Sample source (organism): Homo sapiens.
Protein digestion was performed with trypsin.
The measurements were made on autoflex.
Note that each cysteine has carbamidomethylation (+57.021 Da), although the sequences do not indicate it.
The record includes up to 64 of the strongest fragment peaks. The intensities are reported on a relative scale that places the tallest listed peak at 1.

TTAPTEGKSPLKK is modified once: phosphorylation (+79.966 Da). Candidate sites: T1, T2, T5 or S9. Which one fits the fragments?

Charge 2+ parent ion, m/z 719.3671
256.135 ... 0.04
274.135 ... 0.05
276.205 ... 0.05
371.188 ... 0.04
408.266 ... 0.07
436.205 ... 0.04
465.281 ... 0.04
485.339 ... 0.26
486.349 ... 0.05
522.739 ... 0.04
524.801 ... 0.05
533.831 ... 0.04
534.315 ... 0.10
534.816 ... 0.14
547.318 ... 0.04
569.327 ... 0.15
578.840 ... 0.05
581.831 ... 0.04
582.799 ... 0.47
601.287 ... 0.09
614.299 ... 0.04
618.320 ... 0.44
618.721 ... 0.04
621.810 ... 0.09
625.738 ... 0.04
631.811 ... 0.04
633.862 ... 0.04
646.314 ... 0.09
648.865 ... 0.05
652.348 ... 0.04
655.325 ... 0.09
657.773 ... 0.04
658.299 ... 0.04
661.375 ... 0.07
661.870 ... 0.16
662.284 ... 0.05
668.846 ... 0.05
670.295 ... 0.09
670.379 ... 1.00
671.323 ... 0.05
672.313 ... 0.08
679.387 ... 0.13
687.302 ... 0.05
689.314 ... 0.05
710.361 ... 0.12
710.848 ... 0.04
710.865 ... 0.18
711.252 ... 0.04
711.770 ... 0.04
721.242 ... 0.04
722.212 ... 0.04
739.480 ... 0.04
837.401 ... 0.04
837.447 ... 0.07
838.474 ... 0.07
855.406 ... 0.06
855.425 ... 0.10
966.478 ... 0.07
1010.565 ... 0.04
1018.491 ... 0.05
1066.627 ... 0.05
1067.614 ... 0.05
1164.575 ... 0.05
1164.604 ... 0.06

It is S9, and not T5, that fits b6 at 601.287, y7 at 837.447 and y8 at 966.478. Supporting ion data: y10++ at 582.799, b6 at 601.287 and y11++ at 618.320. Fit: S9, not T2. S9 accounts for y10++ at 582.799, b6 at 601.287 and y11++ at 618.320, which T1 cannot do. Modified at S9: TTAPTEGKS[Phospho]PLKK.

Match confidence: 99%
Peak annotations: y4 (485.34), y5 (652.35), y7 (837.45), y8 (966.48), y10 (1164.60), y10++ (582.80), y11++ (618.32), y12++ (668.85), b3 (274.14), b4 (371.19), b6 (601.29), b7 (658.30), b12++ (646.31), y7-H3PO4 (739.48), y10-H3PO4 (1066.63), y11-H3PO4++ (569.33), b9-H3PO4 (855.43), precursor-H3PO4++ (670.38), precursor-H2O++ (710.36), precursor-NH3++ (710.87)